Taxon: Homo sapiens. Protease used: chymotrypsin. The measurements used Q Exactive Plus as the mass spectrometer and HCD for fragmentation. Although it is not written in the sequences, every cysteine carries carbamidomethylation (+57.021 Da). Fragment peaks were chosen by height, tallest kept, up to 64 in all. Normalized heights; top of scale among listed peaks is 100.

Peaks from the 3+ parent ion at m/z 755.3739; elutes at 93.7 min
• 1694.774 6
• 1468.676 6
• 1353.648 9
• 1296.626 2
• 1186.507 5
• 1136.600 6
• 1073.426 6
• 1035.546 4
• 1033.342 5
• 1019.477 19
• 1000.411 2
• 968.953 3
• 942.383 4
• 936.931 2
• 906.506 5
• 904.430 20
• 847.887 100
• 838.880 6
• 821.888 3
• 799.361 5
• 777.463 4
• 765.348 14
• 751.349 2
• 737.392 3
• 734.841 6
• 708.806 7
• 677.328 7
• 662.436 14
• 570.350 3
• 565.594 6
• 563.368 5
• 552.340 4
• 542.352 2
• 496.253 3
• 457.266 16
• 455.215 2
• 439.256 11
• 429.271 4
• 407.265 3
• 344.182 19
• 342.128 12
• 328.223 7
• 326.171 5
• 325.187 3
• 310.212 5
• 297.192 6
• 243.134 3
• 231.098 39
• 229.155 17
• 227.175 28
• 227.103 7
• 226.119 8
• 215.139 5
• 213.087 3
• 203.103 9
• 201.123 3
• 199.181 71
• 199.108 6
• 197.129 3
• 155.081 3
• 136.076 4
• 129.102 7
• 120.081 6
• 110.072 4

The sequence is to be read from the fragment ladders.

The 3+ precursor ion, m/z 755.3739, has neutral mass 2263.100 Da.

From the C-terminus, the y series, with water plus one proton (19.018) as its origin:
y? 407.265: +388.247 = an unresolved gap
y? 563.368: +156.103 = R
y? 662.436: +99.068 = V
y? 777.463: +115.027 = D
y? 906.506: +129.043 = E
y? 1035.546: +129.040 = E
y? 1136.600: +101.054 = T
y? 1296.626: +160.026 = C(+57.02)
y? 1353.648: +57.022 = G
y? 1468.676: +115.028 = D
y? 1694.774: +226.098 = tentatively E + P, order unknown
Mass difference, last y ion to MH+: 569.33 = an unresolved gap

Starting from a proton (1.007), the b series reads from the N-terminus:
b2 227.175: +226.168 = tentatively L/I + L/I
b3 328.223: +101.048 = T
b4 457.266: +129.043 = E
b5 570.350: +113.084 = L/I

So far the sequence reads [gap 226.168]TEL[gap 226.098]DGCTEEDVR[gap 388.247], with masses in place of the unread parts. Read L as L or I.

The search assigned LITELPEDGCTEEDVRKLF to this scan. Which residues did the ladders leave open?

226.168: LI, 226.168 by calculation
226.098: PE, 226.095 by calculation
388.247: KLF, 388.247 by calculation
Its calculated mass is 2263.104 Da, and the precursor gives 2263.100.

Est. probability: 99%
Peak assignments: y3 at 407.265, y4 at 563.368, y5 at 662.436, y6 at 777.463, y7 at 906.506, y8 at 1035.546, y9 at 1136.600, y10 at 1296.626, y11 at 1353.648, y11^2 at 677.328, y12 at 1468.676, y12^2 at 734.841, y13^2 at 799.361, y14 at 1694.774, y14^2 at 847.887, y15^2 at 904.430, y16^2 at 968.953, y17^2 at 1019.477, b2 at 227.175, b3 at 328.223, b4 at 457.266, b5 at 570.350, y14-18^2 at 838.880, b3-18 at 310.212, b4-18 at 439.256, b5-18 at 552.340, a2 at 199.181, a4 at 429.271, a5 at 542.352, int(IT-18) at 197.129, int(PE-28) at 199.108, int(TE-28) at 203.103, int(TE-18) at 213.087, int(IT) at 215.139, int(PE) at 227.103, int(TE) at 231.098, int(EL) at 243.134, int(ITE-18) at 326.171, int(PED) at 342.128, int(ITE) at 344.182, int(LPED) at 455.215, immonium F at 120.081